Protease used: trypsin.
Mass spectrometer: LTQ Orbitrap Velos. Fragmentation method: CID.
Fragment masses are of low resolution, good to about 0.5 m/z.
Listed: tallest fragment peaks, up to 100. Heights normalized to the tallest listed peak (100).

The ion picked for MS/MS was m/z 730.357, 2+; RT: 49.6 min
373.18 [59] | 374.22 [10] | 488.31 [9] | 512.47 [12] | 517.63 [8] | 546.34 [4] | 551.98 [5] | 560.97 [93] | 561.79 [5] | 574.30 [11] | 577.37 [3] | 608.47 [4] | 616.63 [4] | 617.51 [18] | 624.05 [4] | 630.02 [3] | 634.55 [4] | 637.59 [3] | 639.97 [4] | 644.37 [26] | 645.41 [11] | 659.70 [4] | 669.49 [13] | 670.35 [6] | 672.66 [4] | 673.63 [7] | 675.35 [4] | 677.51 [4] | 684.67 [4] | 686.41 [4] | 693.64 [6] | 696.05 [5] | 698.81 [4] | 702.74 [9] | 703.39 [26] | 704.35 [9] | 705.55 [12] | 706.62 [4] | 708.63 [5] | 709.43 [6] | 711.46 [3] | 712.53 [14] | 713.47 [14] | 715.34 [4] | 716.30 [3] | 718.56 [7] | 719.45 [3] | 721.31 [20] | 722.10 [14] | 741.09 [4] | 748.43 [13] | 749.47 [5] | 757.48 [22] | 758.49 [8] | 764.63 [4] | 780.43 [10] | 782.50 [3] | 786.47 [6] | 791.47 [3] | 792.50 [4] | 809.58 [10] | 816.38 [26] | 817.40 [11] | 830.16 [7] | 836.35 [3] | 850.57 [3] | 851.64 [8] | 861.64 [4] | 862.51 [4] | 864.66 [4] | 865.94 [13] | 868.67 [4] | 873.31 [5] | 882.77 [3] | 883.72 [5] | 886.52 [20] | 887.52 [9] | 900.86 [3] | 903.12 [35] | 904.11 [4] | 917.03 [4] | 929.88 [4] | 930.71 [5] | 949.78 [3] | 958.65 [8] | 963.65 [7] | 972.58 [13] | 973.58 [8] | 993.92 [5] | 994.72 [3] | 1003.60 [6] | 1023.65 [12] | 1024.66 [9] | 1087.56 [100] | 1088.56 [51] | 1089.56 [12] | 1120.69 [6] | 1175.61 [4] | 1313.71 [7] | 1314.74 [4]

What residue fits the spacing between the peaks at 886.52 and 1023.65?
That is a gap of 137.13, so it matches histidine (H) (residue mass 137.06).

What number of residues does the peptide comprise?
It has 13 residues.

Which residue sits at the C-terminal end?
K, that is, lysine.

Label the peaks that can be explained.
b10 (1087.56); y10++ (560.97); y3 (373.18); b10 iso1 (1088.56); y6 (644.37); b7 (816.38); b6 (703.39); y7 (757.48); p-H2O++ (721.31); y8 (886.52); y11++ (617.51); b9 (972.58); y9++ (512.47); y9 (1023.65); b5 (574.30); y6 iso1 (645.41); b7 iso1 (817.40); y3 iso1 (374.22); b6 iso1 (704.35); y9 iso1 (1024.66); y4 (488.31); y8 iso1 (887.52); b9 iso1 (973.58); y7 iso1 (758.49); b12 (1313.71); y10 (1120.69); b6-NH3 (686.41); b12 iso1 (1314.74); a5 (546.34)

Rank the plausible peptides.
[-17.0265]-QDIPHELGVDPEK
Match confidence: 0.99

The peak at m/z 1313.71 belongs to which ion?
Peak m/z 1313.71 -> b12: the first 12 residues (QDIPHELGVDPE), charge 1+.

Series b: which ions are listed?
b5, b6, b7, b9, b10 and b12.

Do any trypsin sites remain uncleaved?
None were missed.

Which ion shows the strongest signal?
The ion observed at m/z 1087.56 is b10. It represents the first 10 residues (QDIPHELGVD), charge 1+.